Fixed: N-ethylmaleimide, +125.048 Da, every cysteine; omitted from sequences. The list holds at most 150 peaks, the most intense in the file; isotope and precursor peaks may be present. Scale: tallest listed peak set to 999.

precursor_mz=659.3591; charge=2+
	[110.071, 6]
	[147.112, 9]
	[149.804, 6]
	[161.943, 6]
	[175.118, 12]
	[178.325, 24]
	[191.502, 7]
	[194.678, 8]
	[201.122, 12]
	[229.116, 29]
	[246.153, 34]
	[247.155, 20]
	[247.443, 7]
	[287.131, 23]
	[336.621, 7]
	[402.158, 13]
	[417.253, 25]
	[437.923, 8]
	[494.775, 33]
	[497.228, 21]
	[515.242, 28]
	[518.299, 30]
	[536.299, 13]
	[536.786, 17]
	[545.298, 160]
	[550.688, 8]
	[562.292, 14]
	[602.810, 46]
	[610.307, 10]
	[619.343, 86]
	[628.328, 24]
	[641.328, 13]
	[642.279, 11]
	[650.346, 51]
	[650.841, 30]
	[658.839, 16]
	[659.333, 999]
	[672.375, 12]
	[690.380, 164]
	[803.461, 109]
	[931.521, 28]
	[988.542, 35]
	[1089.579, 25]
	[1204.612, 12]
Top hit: LDTGQLATTGGRK (high, 99%)
Monoisotopic mass: 1316.7048 Da
Explained intensity: 45%
Cleavages seen: 10 of 12
Measured neutral mass: 1316.704 Da
Residues the ladder does not order: G10-R12
Assignments: [(147.112, "y1 +K"), (417.253, "y4 +GGR"), (518.299, "y5 +T"), (619.343, "y6 +T"), (690.380, "y7 +A"), (803.461, "y8 +L"), (931.521, "y9 +Q"), (988.542, "y10 +G"), (494.775, "y10 2+"), (1089.579, "y11 +T"), (545.298, "y11 2+"), (1204.612, "y12 +D"), (602.810, "y12 2+"), (229.116, "b2 +LD"), (515.242, "b5 +TGQ"), (628.328, "b6 +L"), (672.375, "y7-H2O"), (536.299, "y11-H2O 2+"), (536.786, "y11-NH3 2+"), (497.228, "b5-H2O"), (610.307, "b6-H2O"), (201.122, "a2"), (650.346, "prec-H2O 2+"), (287.131, "int TGQ"), (402.158, "int DTGQ")]

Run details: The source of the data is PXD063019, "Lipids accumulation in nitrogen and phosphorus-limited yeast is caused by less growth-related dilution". Organisms in this study: Yarrowia lipolytica and Rhodotorula toruloides. Sample conditions: strain: IFO0880; material: cells; method: label-free data-dependent acquisition, Orbitrap Fusion Lumos. Protease for the digest: trypsin. Ion dissociation was performed by HCD.